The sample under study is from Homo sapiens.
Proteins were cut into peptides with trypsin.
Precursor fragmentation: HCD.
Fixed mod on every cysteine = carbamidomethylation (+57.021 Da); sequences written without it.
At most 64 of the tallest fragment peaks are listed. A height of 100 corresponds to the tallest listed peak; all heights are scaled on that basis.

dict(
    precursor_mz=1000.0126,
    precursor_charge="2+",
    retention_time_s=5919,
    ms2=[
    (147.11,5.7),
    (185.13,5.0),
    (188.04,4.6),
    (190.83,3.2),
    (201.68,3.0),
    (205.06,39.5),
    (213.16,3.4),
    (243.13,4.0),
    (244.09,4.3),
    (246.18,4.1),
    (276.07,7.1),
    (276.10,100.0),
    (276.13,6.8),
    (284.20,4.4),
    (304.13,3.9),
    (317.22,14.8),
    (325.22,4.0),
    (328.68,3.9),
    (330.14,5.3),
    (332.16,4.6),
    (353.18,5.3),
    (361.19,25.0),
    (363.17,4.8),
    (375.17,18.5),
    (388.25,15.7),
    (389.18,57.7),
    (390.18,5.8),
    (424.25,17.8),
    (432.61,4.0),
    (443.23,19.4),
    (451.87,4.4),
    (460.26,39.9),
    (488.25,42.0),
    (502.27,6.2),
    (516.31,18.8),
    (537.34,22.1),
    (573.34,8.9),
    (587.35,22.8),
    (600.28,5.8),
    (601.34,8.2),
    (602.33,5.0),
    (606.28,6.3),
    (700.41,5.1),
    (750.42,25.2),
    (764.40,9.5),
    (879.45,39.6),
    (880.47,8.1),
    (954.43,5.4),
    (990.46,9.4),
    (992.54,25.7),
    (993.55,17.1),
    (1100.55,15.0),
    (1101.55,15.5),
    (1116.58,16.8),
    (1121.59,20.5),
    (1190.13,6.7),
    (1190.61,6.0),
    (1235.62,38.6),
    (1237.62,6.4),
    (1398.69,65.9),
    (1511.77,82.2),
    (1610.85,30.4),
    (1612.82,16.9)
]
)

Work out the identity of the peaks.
{"y1": 147.11, "y2": 246.18, "y3": 317.22, "y4": 388.25, "y5": 516.31, "y6": 587.35, "y7": 750.42, "y8": 879.45, "y9": 992.54, "y10": 1121.59, "y11": 1235.62, "y12": 1398.69, "y13": 1511.77, "y14": 1610.85, "b2": 205.06, "b3": 276.10, "b4": 389.18, "b5": 488.25, "b6": 601.34, "b7": 764.40, "b5-64": 424.25, "b6-64": 537.34, "b7-64": 700.41, "b9-17": 990.46, "a4": 361.19, "a5": 460.26, "a6": 573.34, "internal-AL": 185.13, "internal-LV": 213.16, "internal-EI": 243.13, "internal-NE": 244.09, "internal-ALV": 284.20, "internal-M[Oxidation]AL": 332.16, "internal-YAQ": 363.17}

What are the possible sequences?
1. GM[Oxidation]ALVLYNEIEYAQAAVK [confident]